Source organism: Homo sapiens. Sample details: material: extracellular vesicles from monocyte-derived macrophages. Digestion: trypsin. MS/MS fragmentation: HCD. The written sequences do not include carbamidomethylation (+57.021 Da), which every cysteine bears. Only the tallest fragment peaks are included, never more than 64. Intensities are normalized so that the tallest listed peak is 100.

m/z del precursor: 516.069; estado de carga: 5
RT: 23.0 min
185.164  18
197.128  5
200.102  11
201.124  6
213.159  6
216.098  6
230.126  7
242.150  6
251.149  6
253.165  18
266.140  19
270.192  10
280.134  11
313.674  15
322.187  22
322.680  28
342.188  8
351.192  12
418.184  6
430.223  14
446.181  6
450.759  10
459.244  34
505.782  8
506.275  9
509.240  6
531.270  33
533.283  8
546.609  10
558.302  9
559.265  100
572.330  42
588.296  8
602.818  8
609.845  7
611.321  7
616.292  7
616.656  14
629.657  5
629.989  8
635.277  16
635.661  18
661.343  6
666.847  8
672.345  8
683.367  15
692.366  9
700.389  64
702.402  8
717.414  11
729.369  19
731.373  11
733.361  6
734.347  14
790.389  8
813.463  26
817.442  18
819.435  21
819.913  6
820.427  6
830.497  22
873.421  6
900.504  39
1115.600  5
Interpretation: LRCELGPLHQQESQSLQLHFR
Estimated probability: 0.99
Modified residues: only the fixed ones | Chemical formula: C111H178N36O33S | Theoretical neutral mass: 2575.3078 Da | Cleavages seen: 15 of 20 | Source protein: Integrin alpha-5 (ITGA5, P08648) | Location: 919-939 | Taxon: Homo sapiens
Interpreted peaks:
  322.187 y(2)
  459.244 y(3)
  230.126 y(3)^2+
  572.330 y(4)
  700.389 y(5)
  813.463 y(6)
  900.504 y(7)
  450.759 y(7)^2+
  1115.600 y(9)
  558.302 y(9)^2+
  546.609 y(13)^3+
  616.656 y(15)^3+
  635.661 y(16)^3+
  270.192 b(2)
  430.223 b(3)
  559.265 b(4)
  280.134 b(4)^2+
  672.345 b(5)
  729.369 b(6)
  602.818 b(10)^2+
  666.847 b(11)^2+
  731.373 b(12)^2+
  683.367 y(5)-NH3
  342.188 y(5)-NH3^2+
  505.782 y(8)-H2O^2+
  506.275 y(8)-NH3^2+
  253.165 b(2)-NH3
  873.421 b(15)-H2O^2+
  531.270 a(4)
  201.124 int SL
  216.098 int SQ
  242.150 int LQ
  251.149 int LH
  446.181 int RCE
  733.361 int PLHQQE